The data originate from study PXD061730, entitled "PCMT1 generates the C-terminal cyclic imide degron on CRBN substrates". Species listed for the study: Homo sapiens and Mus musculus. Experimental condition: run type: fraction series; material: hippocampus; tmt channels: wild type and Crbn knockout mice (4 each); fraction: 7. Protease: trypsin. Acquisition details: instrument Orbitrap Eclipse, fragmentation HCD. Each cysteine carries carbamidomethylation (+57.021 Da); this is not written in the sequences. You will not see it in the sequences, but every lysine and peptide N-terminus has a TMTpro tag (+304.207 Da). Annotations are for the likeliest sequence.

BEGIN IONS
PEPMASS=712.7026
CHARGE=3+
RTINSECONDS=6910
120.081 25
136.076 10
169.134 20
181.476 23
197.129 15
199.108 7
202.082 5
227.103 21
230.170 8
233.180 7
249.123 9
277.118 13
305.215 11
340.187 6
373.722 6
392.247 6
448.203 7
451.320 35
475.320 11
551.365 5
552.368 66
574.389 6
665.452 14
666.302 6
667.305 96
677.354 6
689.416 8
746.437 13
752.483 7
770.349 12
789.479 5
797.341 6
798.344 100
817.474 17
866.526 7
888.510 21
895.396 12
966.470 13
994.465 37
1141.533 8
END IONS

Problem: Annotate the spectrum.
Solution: 120.08 is immonium F, 169.13 is int. PV-CO, 197.13 is int. PV, 202.08 is int. NS, 249.12 is int. FE-CO, 277.12 is int. FE, 305.22 is whole tag, 392.25 is b1, 451.32 is y1, 552.37 is y2, 665.45 is y3, 667.31 is b3, 752.48 is y4, 770.35 is a4, 798.34 is b4, 866.53 is y5, 895.40 is b5, 966.47 is a6, 994.47 is b6, 1141.53 is b7

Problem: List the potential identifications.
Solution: SCDMPVFENSITK 99%

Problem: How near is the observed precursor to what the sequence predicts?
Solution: The expected m/z is 712.7035, making the error -1.3 ppm.